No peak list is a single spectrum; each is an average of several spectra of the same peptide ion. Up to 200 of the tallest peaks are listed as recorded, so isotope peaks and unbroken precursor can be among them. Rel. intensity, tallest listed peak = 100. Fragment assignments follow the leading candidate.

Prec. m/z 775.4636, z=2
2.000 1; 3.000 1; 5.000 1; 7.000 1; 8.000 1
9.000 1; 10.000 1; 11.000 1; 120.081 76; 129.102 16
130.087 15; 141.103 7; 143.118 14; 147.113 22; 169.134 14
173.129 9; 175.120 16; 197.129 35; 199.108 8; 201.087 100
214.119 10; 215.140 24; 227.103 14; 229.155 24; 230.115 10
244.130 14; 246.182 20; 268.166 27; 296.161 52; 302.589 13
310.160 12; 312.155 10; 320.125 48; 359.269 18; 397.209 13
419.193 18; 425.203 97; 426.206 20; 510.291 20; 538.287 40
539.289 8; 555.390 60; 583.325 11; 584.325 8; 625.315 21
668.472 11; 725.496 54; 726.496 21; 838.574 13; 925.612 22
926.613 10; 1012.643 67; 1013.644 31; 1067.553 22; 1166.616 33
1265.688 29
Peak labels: 147.113 y1 +K, 246.182 y2 +V, 359.269 y3 +I, 555.390 y5 +PV, 668.472 y6 +L, 725.496 y7 +G, 838.574 y8 +L, 925.612 y9 +S, 1012.643 y10 +S, 296.161 b3 +Q(pyro)LA, 425.203 b4 +E, 538.287 b5 +I, 625.315 b6 +S, 129.102 y1-H2O, 130.087 y1-NH3, 229.155 y2-NH3, 197.129 a2, 268.166 a3, 397.209 a4, 510.291 a5, 201.087 internal AE, 426.206 b4 13C, 539.289 b5 13C, 726.496 y7 13C, 926.613 y9 13C, 1013.644 y10 13C
Putative peptide: Q(pyro)LAEISSLGLPVIVK (confidence 0.99)
Elemental formula: C72H124N16O21
Monoisotopic mass: 1548.9127 Da
Bond coverage: 11 of 14
Order taken from the database: Q1-A3, P11-V12

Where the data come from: The biological source of the sample is Escherichia coli. Fragmentation method: HCD.